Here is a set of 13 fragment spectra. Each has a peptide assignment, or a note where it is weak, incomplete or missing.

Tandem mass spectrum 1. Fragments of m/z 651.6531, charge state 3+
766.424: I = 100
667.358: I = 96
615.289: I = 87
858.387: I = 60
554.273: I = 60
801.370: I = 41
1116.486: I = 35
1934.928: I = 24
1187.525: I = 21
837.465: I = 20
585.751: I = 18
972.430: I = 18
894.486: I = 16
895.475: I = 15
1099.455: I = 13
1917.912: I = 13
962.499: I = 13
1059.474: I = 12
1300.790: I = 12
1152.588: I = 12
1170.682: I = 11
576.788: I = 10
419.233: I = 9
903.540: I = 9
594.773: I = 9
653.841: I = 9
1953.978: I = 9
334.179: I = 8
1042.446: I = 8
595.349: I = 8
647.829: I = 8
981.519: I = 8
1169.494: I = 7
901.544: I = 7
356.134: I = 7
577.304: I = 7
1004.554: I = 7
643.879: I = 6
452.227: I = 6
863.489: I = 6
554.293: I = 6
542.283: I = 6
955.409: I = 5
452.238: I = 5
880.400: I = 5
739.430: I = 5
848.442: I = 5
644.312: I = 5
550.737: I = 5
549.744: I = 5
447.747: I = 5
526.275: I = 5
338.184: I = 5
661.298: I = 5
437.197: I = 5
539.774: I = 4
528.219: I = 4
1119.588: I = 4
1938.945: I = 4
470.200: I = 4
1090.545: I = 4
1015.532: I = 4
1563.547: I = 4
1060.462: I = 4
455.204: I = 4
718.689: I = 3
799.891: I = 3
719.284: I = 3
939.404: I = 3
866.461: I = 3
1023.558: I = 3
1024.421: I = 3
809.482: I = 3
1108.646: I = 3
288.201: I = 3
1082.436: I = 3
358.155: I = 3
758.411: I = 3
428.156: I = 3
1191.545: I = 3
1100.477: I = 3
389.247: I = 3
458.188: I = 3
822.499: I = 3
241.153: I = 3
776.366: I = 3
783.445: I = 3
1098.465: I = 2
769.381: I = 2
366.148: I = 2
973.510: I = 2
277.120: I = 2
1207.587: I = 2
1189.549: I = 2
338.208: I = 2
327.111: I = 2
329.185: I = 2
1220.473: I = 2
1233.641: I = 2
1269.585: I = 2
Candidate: HW[+31.9898]VVIVAGSNGWYNYR
ID confidence: 90%
Elemental formula: C91H125N25O24
Precursor error: +2.3 ppm
Protein: Legumain (Lgmn, O89017)
Protein's organism: Mus musculus
Peak identities:
334.179 b5 2+
338.184 y2
356.134 b2
419.233 b7 2+
437.197 b3-H2O
447.747 b8 2+
452.227 y3
455.204 b3
526.275 a4
539.774 b10-NH3 2+
549.744 y9-H2O 2+
554.273 b4
576.788 b11 2+
585.751 y10-NH3 2+
615.289 y4
667.358 b5
766.424 b6
801.370 y5
837.465 b7
858.387 y6
894.486 b8
955.409 y7-NH3
972.430 y7
981.519 b9
1042.446 y8-NH3
1059.474 y8
1098.465 y9-H2O
1099.455 y9-NH3
1116.486 y9
1152.588 b11
1169.494 y10-H2O
1187.525 y10
1269.585 y11-NH3

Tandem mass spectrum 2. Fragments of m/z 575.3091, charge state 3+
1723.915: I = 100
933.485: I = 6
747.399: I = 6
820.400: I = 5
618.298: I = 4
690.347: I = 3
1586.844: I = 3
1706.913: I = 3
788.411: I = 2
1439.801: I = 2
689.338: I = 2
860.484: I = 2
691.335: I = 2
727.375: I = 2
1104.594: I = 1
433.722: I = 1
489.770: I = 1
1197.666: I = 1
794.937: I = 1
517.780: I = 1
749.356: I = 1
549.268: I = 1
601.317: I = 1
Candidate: HFELK[+72.0211]HLSSGDLLR
ID confidence: 40%
Peak identities:
727.375 b5
747.399 y7
860.484 y8
1197.666 y10
1439.801 y12
1586.844 y13
1723.915 parent

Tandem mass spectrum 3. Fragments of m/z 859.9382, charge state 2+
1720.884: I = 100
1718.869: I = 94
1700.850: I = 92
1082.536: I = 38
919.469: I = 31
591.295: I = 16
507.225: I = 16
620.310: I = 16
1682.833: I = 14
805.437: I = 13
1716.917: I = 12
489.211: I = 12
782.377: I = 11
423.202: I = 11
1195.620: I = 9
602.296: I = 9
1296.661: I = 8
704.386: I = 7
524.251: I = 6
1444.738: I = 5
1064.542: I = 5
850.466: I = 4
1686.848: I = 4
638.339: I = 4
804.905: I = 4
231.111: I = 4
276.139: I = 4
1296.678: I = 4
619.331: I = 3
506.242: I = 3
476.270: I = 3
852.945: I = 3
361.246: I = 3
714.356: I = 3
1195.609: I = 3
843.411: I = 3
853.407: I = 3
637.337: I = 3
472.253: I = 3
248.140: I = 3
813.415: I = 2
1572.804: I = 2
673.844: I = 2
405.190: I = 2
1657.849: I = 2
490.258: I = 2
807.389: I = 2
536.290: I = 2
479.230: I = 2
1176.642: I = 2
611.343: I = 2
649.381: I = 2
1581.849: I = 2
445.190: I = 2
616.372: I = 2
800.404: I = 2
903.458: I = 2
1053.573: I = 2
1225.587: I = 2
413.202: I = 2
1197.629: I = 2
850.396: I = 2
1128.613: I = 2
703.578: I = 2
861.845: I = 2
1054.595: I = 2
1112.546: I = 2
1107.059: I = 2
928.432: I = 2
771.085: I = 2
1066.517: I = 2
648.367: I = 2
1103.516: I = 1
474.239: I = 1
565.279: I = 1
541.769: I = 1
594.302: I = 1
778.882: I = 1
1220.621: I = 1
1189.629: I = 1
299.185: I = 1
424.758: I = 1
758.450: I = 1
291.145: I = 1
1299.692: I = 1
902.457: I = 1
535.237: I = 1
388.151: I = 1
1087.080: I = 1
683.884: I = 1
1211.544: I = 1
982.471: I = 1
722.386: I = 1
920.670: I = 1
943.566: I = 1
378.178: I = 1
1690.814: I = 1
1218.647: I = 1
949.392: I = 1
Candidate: QFFTLYNTLDDK[+86.0368]K
ID confidence: 75%
Could also be: QFFTLYNTLDDKK[+86.0368], probability 10%
Protein: Coiled-coil domain-containing protein 93 (Ccdc93, Q7TQK5)
Protein's organism: Mus musculus
Peak identities for the first candidate:
248.140 a2
276.139 b2
361.246 y2
405.190 b3-H2O
423.202 b3
445.190 internal-DDK[+86.0368]
476.270 y3
506.242 b4-H2O
507.225 b4-NH3
524.251 b4
541.769 y8 2+
591.295 y4
619.331 b5-H2O
620.310 b5-NH3
637.337 b5
704.386 y5
722.386 y11 2+
782.377 b6-H2O
800.404 b6
805.437 y6
902.457 y7-NH3
919.469 y7
1064.542 y8-H2O
1082.536 y8
1195.620 y9
1225.587 b10-H2O
1296.661 y10
1572.804 y12-H2O
1718.869 parent

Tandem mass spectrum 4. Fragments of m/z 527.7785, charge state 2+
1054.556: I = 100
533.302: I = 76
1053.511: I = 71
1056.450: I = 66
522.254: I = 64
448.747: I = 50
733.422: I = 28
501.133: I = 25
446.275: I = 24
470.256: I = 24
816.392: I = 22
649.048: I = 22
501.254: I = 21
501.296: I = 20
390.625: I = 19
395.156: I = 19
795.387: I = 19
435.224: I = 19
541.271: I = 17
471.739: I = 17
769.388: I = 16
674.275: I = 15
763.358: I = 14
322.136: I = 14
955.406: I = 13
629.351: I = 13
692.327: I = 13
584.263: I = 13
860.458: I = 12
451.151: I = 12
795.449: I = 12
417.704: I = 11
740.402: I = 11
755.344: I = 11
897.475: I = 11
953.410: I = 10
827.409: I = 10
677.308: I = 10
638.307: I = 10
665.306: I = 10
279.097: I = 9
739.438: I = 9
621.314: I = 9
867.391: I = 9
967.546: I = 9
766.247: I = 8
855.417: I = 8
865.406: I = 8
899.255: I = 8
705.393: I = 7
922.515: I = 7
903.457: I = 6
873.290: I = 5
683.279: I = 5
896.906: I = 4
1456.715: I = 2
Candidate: SAYK[+72.0211]STIGR
ID confidence: 90%
Elemental formula: C45H75N13O16
Precursor error: -2.9 ppm
Protein: Annexin A4 (Anxa4, P97429)
Protein's organism: Mus musculus
Peak identities:
322.136 b3
435.224 internal-AYK[+72.0211]
446.275 y4
448.747 y7 2+
522.254 b4
533.302 y5
692.327 b6-H2O
733.422 y6
1054.556 parent

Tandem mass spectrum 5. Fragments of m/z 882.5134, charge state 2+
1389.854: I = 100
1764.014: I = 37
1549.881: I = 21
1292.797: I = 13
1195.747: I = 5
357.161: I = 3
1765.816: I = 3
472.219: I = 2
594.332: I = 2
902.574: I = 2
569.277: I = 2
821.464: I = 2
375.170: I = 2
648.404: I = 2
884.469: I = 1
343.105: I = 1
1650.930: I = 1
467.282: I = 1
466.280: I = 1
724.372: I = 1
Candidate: ITC[+57.0215]PPPPVPK[+86.0368]FALLK
ID confidence: 35%
Peak identities:
357.161 b3-H2O
375.170 b3
472.219 b4
569.277 b5
902.574 y7
1195.747 y10
1292.797 y11
1389.854 y12
1549.881 y13
1650.930 y14
1764.014 parent

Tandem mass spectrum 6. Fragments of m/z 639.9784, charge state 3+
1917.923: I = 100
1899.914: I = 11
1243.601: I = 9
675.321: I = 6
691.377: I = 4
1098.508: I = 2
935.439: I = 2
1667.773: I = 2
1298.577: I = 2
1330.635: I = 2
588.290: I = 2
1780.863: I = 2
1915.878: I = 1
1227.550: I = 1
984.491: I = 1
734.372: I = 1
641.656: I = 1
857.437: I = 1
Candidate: HLAEHSPYYEAMK[+86.0368]QK
ID confidence: 85%
Elemental formula: C86H128N22O26S
Precursor error: +2.2 ppm
Protein: Heat shock protein 75 kDa, mitochondrial (Trap1, Q9CQN1)
Protein's organism: Mus musculus
Peak identities:
588.290 b5
675.321 b6
691.377 y5
935.439 b8
1098.508 b9
1227.550 b10
1243.601 y9
1298.577 b11
1330.635 y10
1667.773 y13
1780.863 y14
1917.923 parent

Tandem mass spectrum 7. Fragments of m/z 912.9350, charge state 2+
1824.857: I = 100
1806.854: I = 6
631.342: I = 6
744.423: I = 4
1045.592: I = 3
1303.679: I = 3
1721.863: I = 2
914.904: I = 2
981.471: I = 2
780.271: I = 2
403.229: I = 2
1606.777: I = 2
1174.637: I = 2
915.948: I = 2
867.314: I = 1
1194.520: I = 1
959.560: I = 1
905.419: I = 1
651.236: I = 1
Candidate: MSSSEEESK[+86.0368]IDLLDR
ID confidence: 90%
Elemental formula: C74H125N19O32S
Precursor error: +5.2 ppm
Protein: Tyrosine--tRNA ligase, cytoplasmic (Yars1, Q91WQ3)
Protein's organism: Mus musculus
Peak identities:
403.229 y3
631.342 y5
651.236 b6
744.423 y6
780.271 b7
867.314 b8
1045.592 y8
1174.637 y9
1194.520 b10
1303.679 y10
1606.777 y13
1824.857 parent

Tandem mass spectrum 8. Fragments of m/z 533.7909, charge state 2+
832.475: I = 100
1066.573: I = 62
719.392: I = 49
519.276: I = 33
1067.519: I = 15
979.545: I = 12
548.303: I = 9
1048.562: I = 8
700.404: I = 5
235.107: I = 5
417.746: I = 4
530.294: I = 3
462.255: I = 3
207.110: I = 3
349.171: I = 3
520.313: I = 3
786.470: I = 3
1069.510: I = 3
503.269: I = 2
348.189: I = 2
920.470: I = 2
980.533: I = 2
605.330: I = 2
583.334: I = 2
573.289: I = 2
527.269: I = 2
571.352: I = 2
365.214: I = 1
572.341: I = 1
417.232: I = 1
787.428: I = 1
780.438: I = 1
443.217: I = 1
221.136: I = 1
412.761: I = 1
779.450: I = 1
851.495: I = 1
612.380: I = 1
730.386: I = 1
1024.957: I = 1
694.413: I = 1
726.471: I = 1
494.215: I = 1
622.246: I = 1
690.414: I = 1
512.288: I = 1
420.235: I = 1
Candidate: SFLK[+72.0211]GLSDK
ID confidence: 90%
Elemental formula: C48H79N11O16
Precursor error: -3.2 ppm
Protein: ADP-ribose glycohydrolase MACROD1 (Macrod1, Q922B1)
Protein's organism: Mus musculus
Peak identities:
207.110 a2
235.107 b2
348.189 b3
349.171 y3
462.255 y4
519.276 y5
520.313 a4
530.294 b4-H2O
548.303 b4
605.330 b5
700.404 b6-H2O
719.392 y6
787.428 b7-H2O
832.475 y7
920.470 b8
979.545 y8
1066.573 parent

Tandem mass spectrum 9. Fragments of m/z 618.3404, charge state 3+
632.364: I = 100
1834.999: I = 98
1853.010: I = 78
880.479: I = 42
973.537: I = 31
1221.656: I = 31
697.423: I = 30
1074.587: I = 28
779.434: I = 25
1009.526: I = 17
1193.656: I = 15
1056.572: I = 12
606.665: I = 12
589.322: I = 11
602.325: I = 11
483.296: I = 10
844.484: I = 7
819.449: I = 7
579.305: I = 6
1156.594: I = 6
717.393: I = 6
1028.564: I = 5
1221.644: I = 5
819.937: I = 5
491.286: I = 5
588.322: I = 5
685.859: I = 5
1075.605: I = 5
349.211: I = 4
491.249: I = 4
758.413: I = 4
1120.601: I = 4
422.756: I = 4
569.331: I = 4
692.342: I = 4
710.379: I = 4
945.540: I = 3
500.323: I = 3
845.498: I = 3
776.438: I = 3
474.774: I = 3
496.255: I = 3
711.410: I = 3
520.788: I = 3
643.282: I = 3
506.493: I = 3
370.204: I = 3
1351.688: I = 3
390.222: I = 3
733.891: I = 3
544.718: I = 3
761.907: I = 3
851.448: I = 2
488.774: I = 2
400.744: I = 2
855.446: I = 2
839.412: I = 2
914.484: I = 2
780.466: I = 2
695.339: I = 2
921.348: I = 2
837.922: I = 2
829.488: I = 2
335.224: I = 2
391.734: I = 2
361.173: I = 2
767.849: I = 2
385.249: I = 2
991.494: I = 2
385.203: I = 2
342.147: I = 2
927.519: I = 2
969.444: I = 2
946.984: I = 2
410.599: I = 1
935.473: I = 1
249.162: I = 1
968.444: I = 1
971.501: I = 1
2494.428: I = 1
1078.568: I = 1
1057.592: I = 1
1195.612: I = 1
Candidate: KSPGLK[+86.0368]FETFPTSVTK
ID confidence: 90%
Elemental formula: C86H137N19O26
Precursor error: +0.6 ppm
Protein: UDP-glucuronosyltransferase (Ugt2b37, Q8VCN3)
Protein's organism: Mus musculus
Peak identities:
349.211 b6 2+
370.204 b4
390.222 y7 2+
422.756 b7 2+
483.296 b5
491.249 internal-K[+86.0368]FE
496.255 y9-H2O 2+
602.325 b10-H2O 2+
632.364 y6
685.859 y11 2+
697.423 b6
710.379 b12 2+
733.891 y12-NH3 2+
758.413 internal-PGLK[+86.0368]FE
761.907 y13-H2O 2+
779.434 y7
819.449 y14 2+
844.484 b7
880.479 y8
945.540 a8
973.537 b8
991.494 y9-H2O
1009.526 y9
1056.572 b9-H2O
1074.587 b9
1156.594 y10
1193.656 a10
1221.656 b10
1853.010 parent

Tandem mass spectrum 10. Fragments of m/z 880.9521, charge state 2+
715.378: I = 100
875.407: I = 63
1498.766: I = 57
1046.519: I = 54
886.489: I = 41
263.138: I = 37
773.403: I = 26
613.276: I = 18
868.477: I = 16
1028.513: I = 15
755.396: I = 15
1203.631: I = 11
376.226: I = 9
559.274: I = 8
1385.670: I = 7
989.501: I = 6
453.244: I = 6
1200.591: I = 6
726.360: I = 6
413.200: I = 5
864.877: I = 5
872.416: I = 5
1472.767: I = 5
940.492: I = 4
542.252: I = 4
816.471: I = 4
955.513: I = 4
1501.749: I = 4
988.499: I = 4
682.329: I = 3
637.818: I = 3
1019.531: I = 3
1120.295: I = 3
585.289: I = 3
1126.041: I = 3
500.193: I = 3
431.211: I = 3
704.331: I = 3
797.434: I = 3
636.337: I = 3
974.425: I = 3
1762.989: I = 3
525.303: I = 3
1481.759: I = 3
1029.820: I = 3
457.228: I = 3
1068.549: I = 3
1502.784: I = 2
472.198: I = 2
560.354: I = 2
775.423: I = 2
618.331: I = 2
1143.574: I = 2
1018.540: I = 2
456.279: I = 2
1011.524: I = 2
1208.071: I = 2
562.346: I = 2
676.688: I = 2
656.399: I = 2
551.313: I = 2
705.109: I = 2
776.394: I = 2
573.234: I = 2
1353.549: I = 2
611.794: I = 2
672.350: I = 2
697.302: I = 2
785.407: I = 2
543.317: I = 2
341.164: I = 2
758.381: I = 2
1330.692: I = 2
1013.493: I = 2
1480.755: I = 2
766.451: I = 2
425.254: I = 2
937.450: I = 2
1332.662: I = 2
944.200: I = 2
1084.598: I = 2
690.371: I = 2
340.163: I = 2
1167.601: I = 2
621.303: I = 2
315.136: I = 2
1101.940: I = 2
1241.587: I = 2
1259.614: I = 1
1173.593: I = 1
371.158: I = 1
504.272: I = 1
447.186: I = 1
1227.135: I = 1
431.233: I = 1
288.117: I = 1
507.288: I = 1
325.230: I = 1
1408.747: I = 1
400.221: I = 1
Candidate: TETVQK[+86.0368]LC[+57.0215]PGGQLPF
ID confidence: 90%
Elemental formula: C78H125N19O25S
Precursor error: +4.6 ppm
Protein: Chloride intracellular channel protein 1 (Clic1, Q9Z1Q5)
Protein's organism: Mus musculus
Peak identities:
263.138 y2
340.163 internal-PGGQ
376.226 y3
413.200 b4-H2O
431.211 b4
453.244 internal-PGGQL
456.279 internal-QK[+86.0368]L
504.272 y4
542.252 b5-NH3
543.317 internal-TVQK[+86.0368]
559.274 b5
618.331 y6
715.378 y7
755.396 b6-H2O
773.403 b6
868.477 b7-H2O
875.407 y8
886.489 b7
988.499 y9
1028.513 b8-H2O
1046.519 b8
1143.574 b9
1200.591 b10
1330.692 y11
1385.670 b12
1480.755 b13-H2O
1481.759 b13-H2O iso1
1498.766 b13

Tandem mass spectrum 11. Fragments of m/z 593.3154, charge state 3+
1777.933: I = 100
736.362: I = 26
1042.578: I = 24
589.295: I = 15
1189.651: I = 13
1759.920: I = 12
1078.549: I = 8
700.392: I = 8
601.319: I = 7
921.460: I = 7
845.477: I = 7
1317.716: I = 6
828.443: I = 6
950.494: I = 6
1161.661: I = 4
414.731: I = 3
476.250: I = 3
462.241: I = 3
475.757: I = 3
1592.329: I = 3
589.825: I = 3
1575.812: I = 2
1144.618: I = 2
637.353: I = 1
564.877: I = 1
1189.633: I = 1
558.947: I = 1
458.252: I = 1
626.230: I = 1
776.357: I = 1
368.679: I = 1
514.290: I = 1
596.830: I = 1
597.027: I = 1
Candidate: KTEEIVQK[+86.0368]FQEGAGK
ID confidence: 40%
Peak identities:
368.679 y7 2+
414.731 b7 2+
475.757 y8 2+
589.295 y6
601.319 b5
637.353 y11-NH3 2+
700.392 b6
736.362 y7
828.443 b7
950.494 y8
1042.578 b8
1078.549 y9
1189.651 b9
1317.716 b10
1777.933 parent

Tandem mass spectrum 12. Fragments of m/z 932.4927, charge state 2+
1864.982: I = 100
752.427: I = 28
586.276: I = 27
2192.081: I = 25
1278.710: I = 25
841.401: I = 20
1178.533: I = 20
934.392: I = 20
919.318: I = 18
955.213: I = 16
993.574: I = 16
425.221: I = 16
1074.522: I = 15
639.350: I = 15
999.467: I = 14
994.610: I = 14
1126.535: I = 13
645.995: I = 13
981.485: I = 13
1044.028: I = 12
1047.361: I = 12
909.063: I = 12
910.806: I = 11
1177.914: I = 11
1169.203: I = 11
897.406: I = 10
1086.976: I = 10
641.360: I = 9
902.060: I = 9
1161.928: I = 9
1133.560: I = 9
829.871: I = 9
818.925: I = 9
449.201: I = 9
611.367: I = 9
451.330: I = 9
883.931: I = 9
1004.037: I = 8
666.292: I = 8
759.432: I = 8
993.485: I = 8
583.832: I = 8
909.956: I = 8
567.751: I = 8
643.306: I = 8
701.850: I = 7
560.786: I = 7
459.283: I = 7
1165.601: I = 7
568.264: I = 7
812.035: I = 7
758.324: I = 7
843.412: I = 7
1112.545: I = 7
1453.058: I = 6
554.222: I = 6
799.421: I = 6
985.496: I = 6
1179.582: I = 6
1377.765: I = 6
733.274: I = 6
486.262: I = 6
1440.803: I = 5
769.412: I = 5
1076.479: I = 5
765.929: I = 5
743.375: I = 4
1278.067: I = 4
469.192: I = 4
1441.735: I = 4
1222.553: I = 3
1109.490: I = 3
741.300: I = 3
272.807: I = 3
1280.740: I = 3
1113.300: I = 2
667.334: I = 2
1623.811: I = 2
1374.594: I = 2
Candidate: EIDEVGDLLQLK[+86.0368]YSR
ID confidence: 90%
Elemental formula: C82H134N20O29
Precursor error: +4.4 ppm
Peak identities:
425.221 y3
469.192 b4-H2O
568.264 b5-H2O
586.276 b5
639.350 y4
643.306 b6
752.427 y5
758.324 b7
993.574 y7
1112.545 b10
1278.710 y10
1377.765 y11

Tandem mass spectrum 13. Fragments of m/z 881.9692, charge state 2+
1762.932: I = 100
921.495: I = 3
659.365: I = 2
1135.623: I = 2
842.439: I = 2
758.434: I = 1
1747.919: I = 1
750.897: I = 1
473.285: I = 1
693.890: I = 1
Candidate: VYDHLK[+86.0368]YVWLQGR
ID confidence: 40%
Peak identities:
473.285 y4
659.365 y5
750.897 y11 2+
758.434 y6
842.439 b6
921.495 y7
1135.623 y8
1762.932 parent

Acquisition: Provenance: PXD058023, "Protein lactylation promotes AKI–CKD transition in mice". The sample was prepared from Mus musculus. The study asks whether protein lactylation drives the transition from acute kidney injury to chronic kidney disease in mice. Severe and moderate ischemic AKI models (35 or 25 min bilateral renal ischemia) were compared, and the lactylome of kidney tissue was profiled over time after injury. The digesting enzyme was trypsin. Which instrument? timsTOF Pro. Multiply charged fragments may be listed at their singly charged m/z, since the data were charge-deconvoluted.